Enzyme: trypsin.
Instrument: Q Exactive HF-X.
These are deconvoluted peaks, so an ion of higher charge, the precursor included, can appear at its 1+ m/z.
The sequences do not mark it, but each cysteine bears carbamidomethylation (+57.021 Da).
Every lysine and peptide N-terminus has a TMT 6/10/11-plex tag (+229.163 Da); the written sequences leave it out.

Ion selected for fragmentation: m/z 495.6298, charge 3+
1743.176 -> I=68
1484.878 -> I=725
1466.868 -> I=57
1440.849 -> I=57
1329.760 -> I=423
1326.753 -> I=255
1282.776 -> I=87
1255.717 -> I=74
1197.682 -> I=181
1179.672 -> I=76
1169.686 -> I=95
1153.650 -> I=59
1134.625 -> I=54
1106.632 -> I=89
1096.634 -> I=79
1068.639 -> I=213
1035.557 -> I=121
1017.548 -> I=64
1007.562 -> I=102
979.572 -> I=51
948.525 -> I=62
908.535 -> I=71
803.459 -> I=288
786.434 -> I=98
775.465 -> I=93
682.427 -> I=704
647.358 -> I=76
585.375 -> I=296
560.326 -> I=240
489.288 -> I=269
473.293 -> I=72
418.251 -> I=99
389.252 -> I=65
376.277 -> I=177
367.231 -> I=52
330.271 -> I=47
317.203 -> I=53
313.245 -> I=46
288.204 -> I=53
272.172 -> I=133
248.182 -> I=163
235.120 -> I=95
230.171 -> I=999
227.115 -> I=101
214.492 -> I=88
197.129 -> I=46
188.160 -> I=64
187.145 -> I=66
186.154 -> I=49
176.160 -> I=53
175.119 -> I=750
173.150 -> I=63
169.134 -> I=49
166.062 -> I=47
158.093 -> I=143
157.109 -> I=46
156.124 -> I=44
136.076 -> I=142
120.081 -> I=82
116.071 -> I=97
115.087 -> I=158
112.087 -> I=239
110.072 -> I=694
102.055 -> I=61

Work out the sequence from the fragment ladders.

A neutral mass of 1483.868 Da follows from the precursor at m/z 495.6298 with charge 3+.

y series | from C-terminus | start H2O + H+ (19.018):
y1 175.119: +156.101 = R
y2 288.204: +113.085 = L/I
y3 389.252: +101.048 = T
y5 585.375: +196.123 = a mass that would fit P + V
y6 682.427: +97.052 = P
Interval from the last y ion to the full peptide (MH+): 802.45 = a gap, left open

b series, read from the N-terminus, beginning at a proton (1.007):
b1 317.203: +316.196 = S with the terminal +229.16
b2 418.251: +101.048 = T
b3 489.288: +71.037 = A
b4 560.326: +71.038 = A
b5 647.358: +87.032 = S
b6 803.459: +156.101 = R
b? 1096.634: +293.175 = a mass that would fit H + R
b? 1197.682: +101.048 = T
Difference between MH+ less water and the last b ion: 269.18 = a mass that would fit L/I + R

Together the steps give STAASRP[gap 196.123]TLR, with each open stretch written as its mass. Mass does not tell L from I, so L stands for either.

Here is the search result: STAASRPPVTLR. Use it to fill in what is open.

196.123 Da is PV, whose residues add up to 196.121.
Its calculated mass is 1483.867 Da, and the precursor gives 1483.868.

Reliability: 0.99
Interpreted peaks: 230.171 [whole tag], 175.119 [y(1)], 1484.878 [precursor], 682.427 [y(6)], 585.375 [y(5)], 803.459 [b(6)], 489.288 [b(3)], 560.326 [b(4)], 112.087 [immonium R-NH3], 1068.639 [a(9)], 1197.682 [b(10)], 158.093 [y(1)-NH3], 418.251 [b(2)], 786.434 [b(6)-NH3], 1169.686 [a(10)], 775.465 [a(6)], 1096.634 [b(9)], 647.358 [b(5)], 1179.672 [b(10)-H2O], 908.535 [y(8)-NH3], 389.252 [y(3)], 288.204 [y(2)], 317.203 [b(1)], 979.572 [y(9)-NH3], 157.109 [y(1)-H2O]